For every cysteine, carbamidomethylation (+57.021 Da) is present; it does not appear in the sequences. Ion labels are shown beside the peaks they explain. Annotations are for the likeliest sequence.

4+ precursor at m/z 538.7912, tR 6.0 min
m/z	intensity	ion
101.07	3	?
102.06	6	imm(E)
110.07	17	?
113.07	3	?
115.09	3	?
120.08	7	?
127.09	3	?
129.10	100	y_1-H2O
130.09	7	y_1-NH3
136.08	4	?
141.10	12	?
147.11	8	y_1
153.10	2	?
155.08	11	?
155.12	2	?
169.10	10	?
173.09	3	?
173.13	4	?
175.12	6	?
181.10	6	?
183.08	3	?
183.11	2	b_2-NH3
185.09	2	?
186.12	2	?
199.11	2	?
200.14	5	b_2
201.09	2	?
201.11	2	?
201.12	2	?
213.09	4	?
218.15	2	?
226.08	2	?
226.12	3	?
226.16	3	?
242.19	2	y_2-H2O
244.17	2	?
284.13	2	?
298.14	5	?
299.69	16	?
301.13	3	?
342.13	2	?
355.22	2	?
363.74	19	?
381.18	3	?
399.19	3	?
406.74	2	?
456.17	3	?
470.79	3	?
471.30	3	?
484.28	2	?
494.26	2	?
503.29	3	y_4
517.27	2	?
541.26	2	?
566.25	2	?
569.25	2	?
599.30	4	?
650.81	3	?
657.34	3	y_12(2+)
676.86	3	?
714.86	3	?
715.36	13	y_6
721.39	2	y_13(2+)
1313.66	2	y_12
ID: AKPAETLKPMGNAKPDENLK
Confidence: probable, 90%
Modifications: none | Chemical formula: C93H158N26O30S | Monoisotopic mass: 2151.1358 Da | Error: -0.0 ppm | Explained intensity: 41% | Bonds covered: 6 of 19 | Protein match: Myosin light chain kinase, smooth muscle (MYLK, Q15746) | Position in protein: 1041-1060 | Organism: Homo sapiens | Neutral mass: 2151.136 Da

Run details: The specimen is from Homo sapiens. Recorded for this sample: material: fibroblast cells; treatment: interleukin 1-beta; extract: nuclear protein fraction; method: data-dependent LC-MS/MS, Q Exactive, label-free. Note that fragmentation was by HCD.